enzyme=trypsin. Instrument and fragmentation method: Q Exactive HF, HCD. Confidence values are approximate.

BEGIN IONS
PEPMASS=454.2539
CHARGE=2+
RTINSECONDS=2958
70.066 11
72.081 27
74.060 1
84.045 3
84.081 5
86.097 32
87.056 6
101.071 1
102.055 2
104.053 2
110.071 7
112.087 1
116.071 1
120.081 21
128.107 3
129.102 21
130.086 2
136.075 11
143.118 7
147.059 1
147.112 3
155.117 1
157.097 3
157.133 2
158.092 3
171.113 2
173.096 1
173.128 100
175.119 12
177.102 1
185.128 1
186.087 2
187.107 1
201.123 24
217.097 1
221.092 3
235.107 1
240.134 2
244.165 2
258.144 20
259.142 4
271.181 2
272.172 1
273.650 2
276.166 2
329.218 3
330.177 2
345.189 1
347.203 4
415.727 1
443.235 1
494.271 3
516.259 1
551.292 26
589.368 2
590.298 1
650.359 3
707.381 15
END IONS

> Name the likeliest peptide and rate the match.
SLGVGFATR (99%)

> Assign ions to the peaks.
- 72.08: immonium V
- 74.06: immonium T
- 86.10: immonium L/I
- 112.09: immonium R-17
- 120.08: immonium F
- 129.10: internal-GV-28
- 143.12: internal-LG-28
- 157.10: internal-GV
- 158.09: y_1-17
- 171.11: internal-LG
- 173.13: a_2
- 175.12: y_1
- 201.12: b_2
- 240.13: b_3-18
- 258.14: b_3
- 259.14: y_2-17
- 276.17: y_2
- 330.18: y_3-17
- 345.19: y_7-18^2+
- 347.20: y_3
- 494.27: y_4
- 551.29: y_5
- 650.36: y_6
- 707.38: y_7